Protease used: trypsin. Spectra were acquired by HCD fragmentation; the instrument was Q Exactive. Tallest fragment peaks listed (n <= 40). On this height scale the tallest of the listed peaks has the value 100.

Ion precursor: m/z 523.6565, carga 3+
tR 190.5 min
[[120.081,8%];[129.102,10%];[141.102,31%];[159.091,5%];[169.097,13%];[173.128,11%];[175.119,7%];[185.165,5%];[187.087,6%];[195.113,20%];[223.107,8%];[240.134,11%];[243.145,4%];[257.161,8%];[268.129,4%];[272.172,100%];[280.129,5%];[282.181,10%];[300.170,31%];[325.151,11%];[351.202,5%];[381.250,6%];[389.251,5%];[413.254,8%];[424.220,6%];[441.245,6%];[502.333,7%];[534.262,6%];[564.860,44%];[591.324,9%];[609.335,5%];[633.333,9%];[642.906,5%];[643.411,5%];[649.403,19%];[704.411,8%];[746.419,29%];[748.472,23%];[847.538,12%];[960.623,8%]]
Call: [Carbamidomethyl]-QVGVPALVVFLNKK, 0.55
Measured neutral mass: 1567.948 Da
Fragment assignments: 564.860 -> y10^2; 748.472 -> y6; 649.403 -> y5; 847.538 -> y7; 325.151 -> b3-NH3; 282.181 -> internal PAL; 129.102 -> y1-H2O; 591.324 -> b6-H2O; 960.623 -> y8; 704.411 -> b7-H2O; 120.081 -> imm(F); 257.161 -> a2; 502.333 -> y4; 441.245 -> b4; 381.250 -> internal VPAL; 424.220 -> b4-NH3; 643.411 -> y12^2 isotope; 642.906 -> y12^2; 389.251 -> y3; 609.335 -> b6; 268.129 -> b2-NH3